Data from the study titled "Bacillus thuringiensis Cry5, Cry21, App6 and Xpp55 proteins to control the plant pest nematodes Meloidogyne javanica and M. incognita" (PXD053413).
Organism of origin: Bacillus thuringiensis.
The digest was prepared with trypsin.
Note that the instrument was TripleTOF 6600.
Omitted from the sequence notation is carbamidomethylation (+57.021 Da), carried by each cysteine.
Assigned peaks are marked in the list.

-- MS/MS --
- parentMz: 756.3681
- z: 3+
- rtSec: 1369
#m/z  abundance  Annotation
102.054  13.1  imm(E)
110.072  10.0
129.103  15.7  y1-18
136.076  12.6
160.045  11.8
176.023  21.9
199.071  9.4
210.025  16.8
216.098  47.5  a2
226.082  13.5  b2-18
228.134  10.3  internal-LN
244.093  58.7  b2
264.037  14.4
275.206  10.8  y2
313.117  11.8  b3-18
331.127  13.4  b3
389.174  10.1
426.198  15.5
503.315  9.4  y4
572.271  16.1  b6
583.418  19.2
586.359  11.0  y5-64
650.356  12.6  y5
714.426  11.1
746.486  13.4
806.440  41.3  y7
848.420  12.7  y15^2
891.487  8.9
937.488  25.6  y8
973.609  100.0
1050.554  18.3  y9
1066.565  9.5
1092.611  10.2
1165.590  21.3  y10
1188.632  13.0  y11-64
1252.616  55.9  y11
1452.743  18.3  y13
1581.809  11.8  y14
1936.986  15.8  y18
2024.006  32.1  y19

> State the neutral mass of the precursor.
A neutral mass of 2266.082 Da follows from (m/z − 1.00728) × 3.

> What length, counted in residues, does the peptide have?
Length: 21 residues.

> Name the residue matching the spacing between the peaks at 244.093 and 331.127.
The residue mass of serine (S) is 87.032, which matches the gap of 87.034.

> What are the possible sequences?
NESGALNESLSDIMGVM[+15.9949]VEKK (almost certain)